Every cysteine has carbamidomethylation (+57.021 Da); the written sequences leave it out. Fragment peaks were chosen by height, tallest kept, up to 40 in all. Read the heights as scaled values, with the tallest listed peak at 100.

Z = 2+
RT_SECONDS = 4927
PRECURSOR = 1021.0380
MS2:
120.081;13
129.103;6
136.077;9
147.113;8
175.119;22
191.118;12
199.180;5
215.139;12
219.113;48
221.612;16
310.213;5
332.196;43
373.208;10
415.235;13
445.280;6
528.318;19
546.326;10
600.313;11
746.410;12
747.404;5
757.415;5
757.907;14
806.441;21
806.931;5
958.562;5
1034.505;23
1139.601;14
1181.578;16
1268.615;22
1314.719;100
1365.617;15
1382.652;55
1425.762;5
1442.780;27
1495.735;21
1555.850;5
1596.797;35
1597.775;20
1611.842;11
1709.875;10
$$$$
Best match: AFIITINSFGTELSKEDR (60%) / AFIITLNSFGTELSKEDR (35%)
The sequence fits with Ile and with Leu.
Precursor neutral mass: 2040.061 Da
Identified fragments (first sequence):
mz,ion
120.081,immonium F
175.119,y1
191.118,a2
215.139,int. IT
219.113,b2
332.196,b3
445.280,b4
528.318,b5-H2O
546.326,b5
747.404,y6
1034.505,y9
1181.578,y10
1268.615,y11
1365.617,y12-NH3
1382.652,y12
1495.735,y13
1596.797,y14
1709.875,y15

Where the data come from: The sample comes from Homo sapiens. Recorded for this sample: material: liver tissue; method: LC-MS/MS, Q Exactive HF. Protease for the digest: trypsin. Fragmentation type: HCD.